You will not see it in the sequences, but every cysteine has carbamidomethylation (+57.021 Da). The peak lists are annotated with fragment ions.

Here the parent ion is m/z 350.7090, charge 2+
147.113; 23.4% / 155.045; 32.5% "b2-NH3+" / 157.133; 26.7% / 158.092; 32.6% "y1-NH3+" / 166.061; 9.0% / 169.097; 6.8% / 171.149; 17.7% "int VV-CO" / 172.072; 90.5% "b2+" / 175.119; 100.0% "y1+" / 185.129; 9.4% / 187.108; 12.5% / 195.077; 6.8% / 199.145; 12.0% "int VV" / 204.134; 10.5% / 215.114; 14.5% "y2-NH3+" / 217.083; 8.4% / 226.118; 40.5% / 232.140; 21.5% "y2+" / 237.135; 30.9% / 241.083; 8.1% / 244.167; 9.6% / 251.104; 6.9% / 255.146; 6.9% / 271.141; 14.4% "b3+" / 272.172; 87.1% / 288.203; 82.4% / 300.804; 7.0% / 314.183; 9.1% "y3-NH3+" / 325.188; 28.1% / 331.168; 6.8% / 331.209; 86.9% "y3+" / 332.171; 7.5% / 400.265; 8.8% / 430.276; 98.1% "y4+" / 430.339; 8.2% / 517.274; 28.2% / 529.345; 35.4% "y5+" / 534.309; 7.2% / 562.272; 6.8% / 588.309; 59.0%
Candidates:
1. GNVVVGR [0.99]
Modifications: none
Elemental formula: C29H53N11O9
Calculated mass: 699.4028 Da
Error: +1.0 ppm
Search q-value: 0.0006
Source protein: NADPH:adrenodoxin oxidoreductase, mitochondrial (Fdxr, P56522)
Neutral mass: 699.403 Da

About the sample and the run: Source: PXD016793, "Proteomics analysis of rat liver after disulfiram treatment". organism=Rattus norvegicus. Conditions of this sample: strain: Sprague-Dawley; material: liver; treatment: none (standard diet alone); dose: 0 mg/kg body weight; medium: standard diet; time: 12 weeks. Peptides were generated by digestion with trypsin. Precursors were fragmented using HCD; instrument: Q Exactive.